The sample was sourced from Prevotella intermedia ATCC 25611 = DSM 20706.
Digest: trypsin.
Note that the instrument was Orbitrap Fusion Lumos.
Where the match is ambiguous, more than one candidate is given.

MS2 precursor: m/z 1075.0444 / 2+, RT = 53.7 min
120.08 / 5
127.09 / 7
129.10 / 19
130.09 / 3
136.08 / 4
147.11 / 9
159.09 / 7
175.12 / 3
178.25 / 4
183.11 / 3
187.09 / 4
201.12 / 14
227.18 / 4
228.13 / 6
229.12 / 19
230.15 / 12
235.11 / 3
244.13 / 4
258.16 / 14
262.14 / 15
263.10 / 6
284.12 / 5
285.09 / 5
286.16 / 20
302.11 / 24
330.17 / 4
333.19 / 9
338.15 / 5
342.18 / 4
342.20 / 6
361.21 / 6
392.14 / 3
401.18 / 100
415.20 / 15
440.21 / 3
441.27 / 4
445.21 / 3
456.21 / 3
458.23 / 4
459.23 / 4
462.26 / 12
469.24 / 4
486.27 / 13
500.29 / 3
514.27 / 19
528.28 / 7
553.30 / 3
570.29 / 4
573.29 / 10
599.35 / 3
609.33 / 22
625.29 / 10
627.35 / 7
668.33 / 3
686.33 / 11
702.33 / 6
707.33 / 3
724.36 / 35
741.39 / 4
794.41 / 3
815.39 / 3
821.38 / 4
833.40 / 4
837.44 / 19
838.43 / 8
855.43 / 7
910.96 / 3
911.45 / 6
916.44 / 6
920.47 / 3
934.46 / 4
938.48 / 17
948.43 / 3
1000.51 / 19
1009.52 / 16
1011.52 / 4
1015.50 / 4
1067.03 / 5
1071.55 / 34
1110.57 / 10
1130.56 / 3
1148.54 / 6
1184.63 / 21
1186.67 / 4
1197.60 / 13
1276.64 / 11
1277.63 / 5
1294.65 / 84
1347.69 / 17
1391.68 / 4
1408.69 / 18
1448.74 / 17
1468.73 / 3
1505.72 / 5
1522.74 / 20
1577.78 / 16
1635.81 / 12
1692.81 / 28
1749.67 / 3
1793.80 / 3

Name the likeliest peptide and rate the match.
#1 VWDILNNPSTATLDFTVDK, probability 0.99

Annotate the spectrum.
y1: 147.11
y2: 262.14
y3: 361.21
y4: 462.26
y5: 609.33
y6: 724.36
y7: 837.44
y8: 938.48
y9: 1009.52
y10: 1110.57
y11: 1197.60
y12: 1294.65
y13: 1408.69
y14: 1522.74
y15: 1635.81
b2: 286.16
b3: 401.18
b4: 514.27
b5: 627.35
b6: 741.39
b7: 855.43
y1-H2O: 129.10
y1-NH3: 130.09
y2-H2O: 244.13
y8-H2O: 920.47
y12-H2O: 1276.64
y12-NH3: 1277.63
y13-NH3: 1391.68
y14-NH3: 1505.72
a2: 258.16
a4: 486.27
a5: 599.35
int(TV-H2O): 183.11
int(TV): 201.12
int(IL): 227.18
int(LN): 228.13
int(DF-CO): 235.11
int(DF): 263.10
int(WD): 302.11
int(LNN): 342.18
int(DIL): 342.20
int(WDI): 415.20
int(PSTAT): 458.23
int(WDIL): 528.28
imm. F: 120.08
imm. W: 159.09
Likely interfering peptide: DLTKDETYIAYIVYEGTR, 2+, precursor 1075.54. Ions: y1 175.12, b2 229.12, b3 330.17, y3 333.19, b5 573.29, y5 625.29, b6 702.33, y8 1000.51, y9 1071.55, y10 1184.63, y11 1347.69, y12 1448.74, y13 1577.78, y14 1692.81